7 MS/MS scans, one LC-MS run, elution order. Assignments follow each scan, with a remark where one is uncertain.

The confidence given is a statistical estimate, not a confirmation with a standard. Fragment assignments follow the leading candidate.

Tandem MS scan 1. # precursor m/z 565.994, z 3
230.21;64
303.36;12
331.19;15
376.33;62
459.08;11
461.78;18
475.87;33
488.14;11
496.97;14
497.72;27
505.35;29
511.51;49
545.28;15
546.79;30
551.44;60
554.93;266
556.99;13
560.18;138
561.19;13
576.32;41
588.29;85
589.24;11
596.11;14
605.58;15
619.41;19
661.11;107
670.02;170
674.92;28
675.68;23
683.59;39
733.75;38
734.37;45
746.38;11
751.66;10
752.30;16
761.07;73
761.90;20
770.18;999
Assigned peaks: no ion series assigned
Likeliest peptide: no peptide assigned
Neutral mass: 1694.960 Da

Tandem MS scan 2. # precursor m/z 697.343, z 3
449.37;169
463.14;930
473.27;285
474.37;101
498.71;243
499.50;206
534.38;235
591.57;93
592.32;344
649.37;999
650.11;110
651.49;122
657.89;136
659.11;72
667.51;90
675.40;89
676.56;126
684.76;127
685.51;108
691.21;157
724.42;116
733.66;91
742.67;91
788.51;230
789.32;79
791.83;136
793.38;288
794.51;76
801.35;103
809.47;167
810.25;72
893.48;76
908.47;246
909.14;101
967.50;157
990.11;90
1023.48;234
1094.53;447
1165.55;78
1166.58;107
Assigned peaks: {"793.38": "y7", "908.47": "y8 +D", "1023.48": "y9 +N(deam)", "1094.53": "y10 +A", "1165.55": "y11 +A", "809.47": "y14^2+ +WEH", "473.27": "b2 +(tmt)-QD", "788.51": "b4 +WE", "463.14": "b5^2+ +H", "498.71": "b6^2+ +A", "534.38": "b7^2+ +A", "649.37": "b9^2+ +N(deam)D", "474.37": "b2 iso1", "789.32": "b4 iso1", "794.51": "y7 iso1"}
Likeliest peptide: (tmt)-QDWEHAAN(deam)DVSFATIR
Assignment confidence: very high
Alternatives: n/a
Share of listed intensity explained: 60%; Neutral mass: 2089.007 Da; Stretches of unproven order: Q1-D2, W3-E4, V10-R16

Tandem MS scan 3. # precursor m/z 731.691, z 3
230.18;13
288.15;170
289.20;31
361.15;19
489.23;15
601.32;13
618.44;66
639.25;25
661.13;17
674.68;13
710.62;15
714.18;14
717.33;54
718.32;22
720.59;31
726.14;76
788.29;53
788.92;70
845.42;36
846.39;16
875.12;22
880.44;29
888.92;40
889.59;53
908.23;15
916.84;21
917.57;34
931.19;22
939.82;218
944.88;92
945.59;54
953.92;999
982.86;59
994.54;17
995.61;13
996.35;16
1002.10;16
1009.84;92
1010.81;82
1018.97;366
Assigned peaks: {"288.15": "y2 +IR", "788.29": "y13^2+", "916.84": "y15^2+ +QE", "618.44": "b3 +(tmt)-MQE", "717.33": "b4 +V", "880.44": "b5 +Y", "720.59": "b10^2+", "953.92": "b14^2+", "1009.84": "b15^2+ +I", "944.88": "b14-H2O^2+ or b14-NH3^2+", "718.32": "b4 iso1"}
Likeliest peptide: (tmt)-MQEVYNFNAINNSEIR with a sodium ion in place of a proton (+21.982 Da) (unlocalised)
Assignment confidence: low
Alternatives: n/a
Neutral mass: 2192.051 Da

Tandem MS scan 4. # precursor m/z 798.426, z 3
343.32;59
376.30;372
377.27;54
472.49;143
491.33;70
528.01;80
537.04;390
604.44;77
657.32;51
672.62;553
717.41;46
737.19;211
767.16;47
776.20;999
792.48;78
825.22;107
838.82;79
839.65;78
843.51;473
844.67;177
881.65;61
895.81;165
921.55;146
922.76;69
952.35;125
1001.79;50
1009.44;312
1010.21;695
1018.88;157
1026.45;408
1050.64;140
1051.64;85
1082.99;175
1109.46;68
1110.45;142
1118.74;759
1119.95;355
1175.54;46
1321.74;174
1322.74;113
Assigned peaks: no ion series assigned
Likeliest peptide: unidentified
Neutral mass: 2392.256 Da

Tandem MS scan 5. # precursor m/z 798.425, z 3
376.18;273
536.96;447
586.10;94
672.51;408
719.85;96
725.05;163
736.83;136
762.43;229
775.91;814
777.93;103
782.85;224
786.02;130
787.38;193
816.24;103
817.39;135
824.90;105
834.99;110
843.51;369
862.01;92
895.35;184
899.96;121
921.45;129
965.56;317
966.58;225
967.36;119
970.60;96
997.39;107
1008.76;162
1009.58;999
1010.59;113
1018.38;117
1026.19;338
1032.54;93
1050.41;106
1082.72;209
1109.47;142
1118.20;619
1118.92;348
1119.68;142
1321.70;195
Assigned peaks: {"376.18": "y1 +K(tmt)", "921.45": "y6", "536.96": "y7^2+ +E(na)", "775.91": "y11^2+", "997.39": "y16^2+", "1026.19": "y17^2+ +G", "843.51": "b7", "1321.70": "b11", "736.83": "b12^2+ +E(na)", "895.35": "b15^2+ +GFL", "1009.58": "b17^2+ +LD"}
Likeliest peptide: (tmt)-LGGSLADSYLDEGFLLDK(tmt), carrying a sodium ion in place of a proton (+21.982 Da) at an undetermined site
Assignment confidence: low
Alternatives: n/a
Neutral mass: 2392.253 Da

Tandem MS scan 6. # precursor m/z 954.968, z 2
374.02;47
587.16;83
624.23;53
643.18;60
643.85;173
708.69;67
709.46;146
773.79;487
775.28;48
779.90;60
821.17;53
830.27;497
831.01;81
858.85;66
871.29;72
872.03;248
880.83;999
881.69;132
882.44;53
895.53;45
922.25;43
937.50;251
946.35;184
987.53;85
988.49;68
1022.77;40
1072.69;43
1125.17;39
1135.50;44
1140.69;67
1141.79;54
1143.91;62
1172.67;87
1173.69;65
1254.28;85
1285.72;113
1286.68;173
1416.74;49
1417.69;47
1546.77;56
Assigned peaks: {"624.23": "y5", "775.28": "b5", "987.53": "b7 +IV", "1172.67": "b9 +NA", "1285.72": "b10 +I", "1416.74": "b11 +M", "643.18": "b4-NH3", "871.29": "b6-NH3", "946.35": "precursor-H2O^2+", "988.49": "b7 iso1", "1173.69": "b9 iso1", "1417.69": "b11 iso1"}
Likeliest peptide: (tmt)-NN(deam)SNDIVNAIMELTM
Assignment confidence: very low
Alternatives: (tmt)-NNSN(deam)DIVNAIMELTM, very low; (tmt)-N(deam)NSNDIVNAIMELTM, very low
The doubt is over which residue is modified.
Neutral mass: 1907.921 Da

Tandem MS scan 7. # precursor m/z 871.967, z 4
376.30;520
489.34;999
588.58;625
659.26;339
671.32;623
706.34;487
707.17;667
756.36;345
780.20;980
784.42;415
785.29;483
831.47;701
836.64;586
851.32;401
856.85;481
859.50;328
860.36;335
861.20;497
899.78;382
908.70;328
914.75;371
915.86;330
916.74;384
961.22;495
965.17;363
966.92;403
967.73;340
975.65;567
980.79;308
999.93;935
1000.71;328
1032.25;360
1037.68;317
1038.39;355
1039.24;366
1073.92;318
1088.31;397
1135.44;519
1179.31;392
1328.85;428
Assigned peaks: {"376.30": "y1 +K(tmt)", "489.34": "y2 +I", "588.58": "y3 +V", "659.26": "y4 +A", "831.47": "y6 +N(deam)G", "1037.68": "y16^2+", "836.64": "b14^2+", "916.74": "b15^2+ +C(cam)"}
Likeliest peptide: (tmt)-LGTVEELANLAAFLC(cam)SDYASWIN(deam)GAVIK(tmt)
Assignment confidence: low
Alternatives: n/a
Neutral mass: 3483.839 Da

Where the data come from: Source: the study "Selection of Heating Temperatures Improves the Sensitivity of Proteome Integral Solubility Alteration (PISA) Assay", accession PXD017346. Sample: Homo sapiens. Lysates reduced (TCEP), alkylated (iodoacetamide), SP3 on-bead Lys-C/trypsin digestion, TMT labelling, pooling, high-pH reversed-phase fractionation into 24 fractions; LC-MS/MS with FAIMS on Orbitrap Fusion. Recorded for this sample: material: cell line lysate. Protein cleavage by trypsin. Setup: Orbitrap Fusion, CID. Fragment tolerance: 0.5 m/z.